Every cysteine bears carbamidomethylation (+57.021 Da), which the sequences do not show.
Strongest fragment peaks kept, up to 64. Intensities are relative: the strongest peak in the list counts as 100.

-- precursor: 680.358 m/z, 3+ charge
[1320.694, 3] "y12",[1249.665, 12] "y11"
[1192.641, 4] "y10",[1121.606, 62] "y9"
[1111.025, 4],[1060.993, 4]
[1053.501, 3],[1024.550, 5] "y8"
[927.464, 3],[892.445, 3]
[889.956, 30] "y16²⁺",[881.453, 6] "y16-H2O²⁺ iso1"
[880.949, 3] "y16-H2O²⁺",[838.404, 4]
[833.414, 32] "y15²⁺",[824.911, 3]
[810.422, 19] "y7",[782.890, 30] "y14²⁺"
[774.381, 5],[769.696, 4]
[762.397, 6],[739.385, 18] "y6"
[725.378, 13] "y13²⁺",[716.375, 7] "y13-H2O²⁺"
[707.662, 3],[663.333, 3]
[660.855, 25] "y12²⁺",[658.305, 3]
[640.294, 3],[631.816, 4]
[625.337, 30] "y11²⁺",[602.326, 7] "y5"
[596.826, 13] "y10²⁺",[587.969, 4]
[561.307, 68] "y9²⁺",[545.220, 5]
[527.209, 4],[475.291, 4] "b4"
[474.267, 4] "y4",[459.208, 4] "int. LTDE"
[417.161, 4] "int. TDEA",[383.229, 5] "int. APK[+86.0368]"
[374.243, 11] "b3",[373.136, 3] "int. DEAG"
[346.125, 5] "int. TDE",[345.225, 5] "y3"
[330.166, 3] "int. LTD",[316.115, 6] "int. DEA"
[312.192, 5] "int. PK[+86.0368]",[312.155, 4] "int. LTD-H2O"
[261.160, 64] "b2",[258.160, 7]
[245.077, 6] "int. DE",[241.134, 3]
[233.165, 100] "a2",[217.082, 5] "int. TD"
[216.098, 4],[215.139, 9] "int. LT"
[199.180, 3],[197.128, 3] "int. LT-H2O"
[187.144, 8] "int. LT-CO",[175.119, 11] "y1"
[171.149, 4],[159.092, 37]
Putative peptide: FILTDEAGAPK[+86.0368]AHQEAVR, 90%
Formula: C90H143N25O29
Calculated mass: 2038.0484 Da
Share of listed intensity explained: 84%

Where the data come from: The sample: organism: Botrytis cinerea; strain: B05.10; material: mycelium; genotype: wild type; medium: YEPD; extract: anti-lactyllysine enriched tryptic peptides. Peptides were produced with trypsin as the protease. The instrument in this experiment was Q Exactive HF; ions were fragmented by HCD.